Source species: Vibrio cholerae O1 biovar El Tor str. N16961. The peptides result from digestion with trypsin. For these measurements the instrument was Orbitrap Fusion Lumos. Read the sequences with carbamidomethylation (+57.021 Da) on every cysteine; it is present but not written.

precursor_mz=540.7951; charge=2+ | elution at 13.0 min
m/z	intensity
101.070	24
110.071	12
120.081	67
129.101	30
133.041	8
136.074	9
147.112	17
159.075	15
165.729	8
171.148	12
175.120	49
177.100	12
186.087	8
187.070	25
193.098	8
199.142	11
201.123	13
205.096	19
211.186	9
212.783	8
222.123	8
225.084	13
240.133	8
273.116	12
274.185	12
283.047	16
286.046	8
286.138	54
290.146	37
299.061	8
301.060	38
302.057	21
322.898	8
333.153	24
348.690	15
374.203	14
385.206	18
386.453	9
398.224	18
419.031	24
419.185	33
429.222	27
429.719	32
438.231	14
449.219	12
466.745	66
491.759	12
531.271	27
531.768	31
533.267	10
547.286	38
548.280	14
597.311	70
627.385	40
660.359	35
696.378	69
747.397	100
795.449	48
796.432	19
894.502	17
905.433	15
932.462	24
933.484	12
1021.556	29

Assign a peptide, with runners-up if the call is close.
GEVVVGHEVR [0.99]

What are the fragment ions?
597.311 [y5], 696.378 [y6], 286.138 [b3], 175.120 [y1], 795.449 [y7], 290.146 [y5-H2O 2+], 187.070 [b2], 398.224 [y7 2+], 385.206 [b4], 894.502 [y8], 348.690 [y6 2+], 159.075 [a2], 110.071 [imm H], 274.185 [y2]

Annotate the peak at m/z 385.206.
m/z 385.206, ion b4, the first 4 residues (GEVV), charge 1+.

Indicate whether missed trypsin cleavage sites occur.
None were missed.

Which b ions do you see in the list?
b2, b3 and b4.